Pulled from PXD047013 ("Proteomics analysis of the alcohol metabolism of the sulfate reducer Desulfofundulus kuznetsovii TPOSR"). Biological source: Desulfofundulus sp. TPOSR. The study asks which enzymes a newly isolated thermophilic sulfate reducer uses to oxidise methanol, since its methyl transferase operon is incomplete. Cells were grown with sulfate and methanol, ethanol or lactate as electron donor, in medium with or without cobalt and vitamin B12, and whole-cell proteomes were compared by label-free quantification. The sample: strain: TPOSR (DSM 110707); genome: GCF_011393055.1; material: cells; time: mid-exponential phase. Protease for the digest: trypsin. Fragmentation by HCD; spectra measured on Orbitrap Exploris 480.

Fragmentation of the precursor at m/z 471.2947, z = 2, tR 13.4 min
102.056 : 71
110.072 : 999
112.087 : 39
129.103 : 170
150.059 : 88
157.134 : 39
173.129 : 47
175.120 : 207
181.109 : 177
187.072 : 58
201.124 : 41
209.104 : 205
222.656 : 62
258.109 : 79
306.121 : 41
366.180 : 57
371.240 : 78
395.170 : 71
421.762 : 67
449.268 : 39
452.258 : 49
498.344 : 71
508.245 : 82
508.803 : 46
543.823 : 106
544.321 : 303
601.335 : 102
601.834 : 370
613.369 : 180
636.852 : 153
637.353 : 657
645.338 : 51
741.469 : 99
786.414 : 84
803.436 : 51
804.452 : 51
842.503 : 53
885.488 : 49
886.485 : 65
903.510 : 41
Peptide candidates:
#1 VTKDLLPR: 0.99
Monoisotopic mass: 940.5706 Da | Error: +4.5 ppm | Matched intensity: 17% | Bond coverage: 5 of 7 | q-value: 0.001 | Protein: Alanine--tRNA ligase (alaS, A0A1M6ID53) | Residues: 818-825 | Measured neutral mass: 940.575 Da
Peaks accounted for:
m/z 112.087: R-NH3 immonium
m/z 173.129: a(2)
m/z 175.120: y(1)
m/z 201.124: b(2)
m/z 371.240: y(6)++
m/z 421.762: y(7)++
m/z 498.344: y(4)
m/z 613.369: y(5)
m/z 741.469: y(6)
m/z 842.503: y(7)